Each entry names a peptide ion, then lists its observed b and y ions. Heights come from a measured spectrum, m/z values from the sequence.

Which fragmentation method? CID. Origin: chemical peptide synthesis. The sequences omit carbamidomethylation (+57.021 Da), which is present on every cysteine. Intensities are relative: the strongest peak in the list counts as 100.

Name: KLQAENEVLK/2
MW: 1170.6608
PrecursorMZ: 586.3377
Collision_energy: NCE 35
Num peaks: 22
242.186 22 b2
260.197 22 y2
342.687 2 b6++
359.265 17 y3
370.245 12 b3
407.209 7 b7++
441.282 7 b4
456.743 20 b8++
465.748 3 y8++
488.308 5 y4
513.285 1 b9++
522.290 11 y9++
570.325 14 b5
602.351 23 y5
684.367 3 b6
731.393 24 y6
802.430 78 y7
813.410 33 b7
912.479 77 b8
930.489 96 y8
1025.563 62 b9
1043.573 100 y9

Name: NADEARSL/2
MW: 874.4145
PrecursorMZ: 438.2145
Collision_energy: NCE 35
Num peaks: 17
132.102 3 y1
186.087 15 b2
219.134 13 y2
301.114 11 b3
329.151 5 b6++
345.674 7 y6++
372.667 49 b7++
375.235 15 y3
381.193 48 y7++
430.157 100 b4
446.272 33 y4
501.194 7 b5
575.315 25 y5
657.295 16 b6
690.342 51 y6
744.327 11 b7
761.379 11 y7

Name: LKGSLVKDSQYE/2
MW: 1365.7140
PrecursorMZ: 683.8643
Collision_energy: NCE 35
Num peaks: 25
242.186 12 b2
299.208 2 b3
311.124 28 y2
386.240 5 b4
421.261 3 b8++
439.182 1 y3
464.777 3 b9++
499.324 13 b5
526.214 6 y4
528.806 11 b10++
563.275 3 y10++
598.392 52 b6
610.338 69 b11++
627.322 46 y11++
641.241 3 y5
726.487 16 b7
769.336 52 y6
841.514 17 b8
868.405 39 y7
928.546 10 b9
981.489 15 y8
1056.605 49 b10
1068.521 11 y9
1125.542 100 y10
1219.668 5 b11

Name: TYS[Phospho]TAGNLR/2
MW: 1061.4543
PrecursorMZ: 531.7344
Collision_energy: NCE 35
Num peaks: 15
175.119 7 y1
265.118 49 b2
265.656 5 y5++
288.203 9 y2
399.679 2 y7++
402.246 8 y3
432.117 12 b3
459.267 53 y4
481.211 14 y8++
604.201 5 b5
631.352 22 y6
661.223 2 b6
775.266 3 b7
798.351 100 y7
888.350 3 b8

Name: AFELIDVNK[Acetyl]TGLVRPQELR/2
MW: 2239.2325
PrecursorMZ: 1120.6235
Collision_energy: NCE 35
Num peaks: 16
461.239 2 b4
642.357 12 y5
669.896 2 y11++
726.918 2 y12++
776.452 100 y13++
798.458 1 y6
833.965 4 y14++
890.507 2 y15++
947.049 16 y16++
1011.571 3 y17++
1067.632 2 y9
1072.567 2 b9
1085.105 1 y18++
1168.680 1 y10
1598.890 6 b14
1953.044 6 b17

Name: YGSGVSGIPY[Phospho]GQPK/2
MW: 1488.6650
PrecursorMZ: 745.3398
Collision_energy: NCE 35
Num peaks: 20
244.166 4 y2
308.124 1 b3
365.146 1 b4
429.246 2 y4
464.214 9 b5
551.246 3 b6
591.781 2 y11++
608.267 2 b7
635.297 3 y12++
663.808 2 y13++
672.275 2 y5
721.352 24 b8
769.328 100 y6
882.412 7 y7
939.434 20 y8
1026.466 47 y9
1061.434 1 b10
1125.534 3 y10
1182.555 2 y11
1246.514 7 b12

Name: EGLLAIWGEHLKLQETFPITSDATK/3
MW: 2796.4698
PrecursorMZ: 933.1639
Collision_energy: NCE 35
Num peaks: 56
300.155 3 b3
319.198 1 y3
368.198 1 y7++
413.239 3 b4
416.724 2 y8++
434.225 2 y4
484.277 12 b5
490.258 3 y9++
521.257 8 y5
540.782 3 y10++
553.785 2 b10++
597.361 10 b6
605.304 5 y11++
610.327 2 b11++
622.304 8 y6
669.333 4 y12++
674.375 11 b12++
725.875 5 y13++
730.917 14 b13++
735.388 6 y7
783.440 15 b7
789.922 18 y14++
794.946 11 b14++
832.441 100 y8
840.461 7 b8
846.464 17 y15++
859.467 24 b15++
909.991 30 b16++
914.994 64 y16++
969.504 7 b9
979.509 33 y9
983.525 29 b17++
1008.026 50 y18++
1080.557 30 y10
1088.594 14 b19++
1101.066 88 y19++
1106.563 13 b10
1139.118 7 b20++
1157.608 54 y20++
1182.634 13 b21++
1193.126 22 y21++
1209.600 24 y11
1219.647 16 b11
1240.147 4 b22++
1249.668 8 y22++
1275.666 7 b23++
1306.210 6 y23++
1326.189 7 b24++
1334.721 2 y24++
1337.658 10 y12
1347.742 6 b12
1450.742 7 y13
1460.826 3 b13
1578.837 1 y14
1588.885 2 b14
1691.921 1 y15

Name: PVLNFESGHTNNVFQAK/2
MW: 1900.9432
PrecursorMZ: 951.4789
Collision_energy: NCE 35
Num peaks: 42
310.213 6 b3
346.208 8 y3
424.255 13 b4
491.243 1 b9++
493.277 39 y4
541.767 2 b10++
558.283 4 y10++
571.324 12 b5
592.345 11 y5
598.788 2 b11++
601.799 2 y11++
655.810 13 b12++
666.321 4 y12++
700.366 21 b6
705.344 31 b13++
706.388 22 y6
739.855 13 y13++
778.878 9 b14++
787.398 22 b7
796.876 56 y14++
820.431 33 y7
842.908 17 b15++
844.420 37 b8
853.418 100 y15++
878.426 16 b16++
902.952 5 y16++
921.479 56 y8
981.479 32 b9
1058.538 36 y9
1082.526 17 b10
1115.559 42 y10
1196.569 13 b11
1202.591 70 y11
1310.612 13 b12
1331.634 37 y12
1409.681 45 b13
1478.702 16 y13
1556.749 19 b14
1592.745 10 y14
1684.808 9 b15
1705.829 4 y15
1755.845 2 b16

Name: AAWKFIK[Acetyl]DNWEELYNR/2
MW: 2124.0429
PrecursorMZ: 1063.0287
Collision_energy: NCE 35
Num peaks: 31
329.161 7 b3
452.225 30 y3
457.256 6 b4
562.262 1 y8++
565.309 39 y4
604.324 36 b5
694.352 47 y5
717.408 33 b6
823.394 36 y6
834.904 1 y12++
887.514 38 b7
898.952 29 y13++
918.951 4 b14++
975.973 5 b15++
991.992 26 y14++
1002.541 80 b8
1009.474 29 y7
1027.510 7 y15++
1116.584 8 b9
1123.517 100 y8
1238.544 87 y9
1302.663 6 b10
1408.649 98 y10
1431.706 16 b11
1521.733 61 y11
1560.748 12 b12
1668.802 73 y12
1673.832 13 b13
1796.897 5 y13
1836.896 5 b14
1950.938 4 b15

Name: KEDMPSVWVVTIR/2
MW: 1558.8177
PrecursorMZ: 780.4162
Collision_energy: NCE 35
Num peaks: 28
258.145 9 b2
373.172 12 b3
389.251 9 y3
487.226 12 b8++
488.319 16 y4
504.212 14 b4
528.814 5 y9++
536.760 5 b9++
586.294 5 b10++
587.388 12 y5
594.334 7 y10++
601.265 5 b5
636.818 5 b11++
651.847 7 y11++
688.297 12 b6
693.360 9 b12++
716.369 33 y12++
773.467 28 y6
872.535 9 y7
959.567 14 y8
973.445 7 b8
1056.620 100 y9
1072.513 5 b9
1171.582 5 b10
1187.661 23 y10
1302.688 16 y11
1385.713 5 b12
1431.730 21 y12

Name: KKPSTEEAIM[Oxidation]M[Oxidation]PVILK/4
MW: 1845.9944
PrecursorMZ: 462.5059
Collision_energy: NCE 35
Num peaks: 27
147.113 3 y1
221.145 2 b4++
260.197 5 y2
285.205 10 y5++
358.722 10 y6++
373.281 11 y3
377.862 97 b10+++
400.711 3 b7++
426.874 100 b11+++
432.240 39 y7++
436.230 18 b8++
441.282 3 b4
472.349 3 y4
488.782 3 y8++
492.772 65 b9++
524.301 2 y9++
529.942 8 b14+++
566.289 69 b10++
567.637 16 b15+++
569.402 87 y5
573.640 2 y15+++
639.807 23 b11++
716.438 26 y6
737.868 8 b13++
794.410 18 b14++
795.909 8 y14++
863.473 3 y7

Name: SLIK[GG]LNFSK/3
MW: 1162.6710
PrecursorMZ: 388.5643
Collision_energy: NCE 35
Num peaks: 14
147.113 1 y1
201.123 19 b2
234.145 2 y2
278.676 5 b4++
304.674 2 y5++
314.207 4 b3
335.218 3 b5++
381.213 5 y3
425.743 16 y6++
482.285 100 y7++
495.256 8 y4
538.827 1 y8++
556.345 2 b4
608.340 5 y5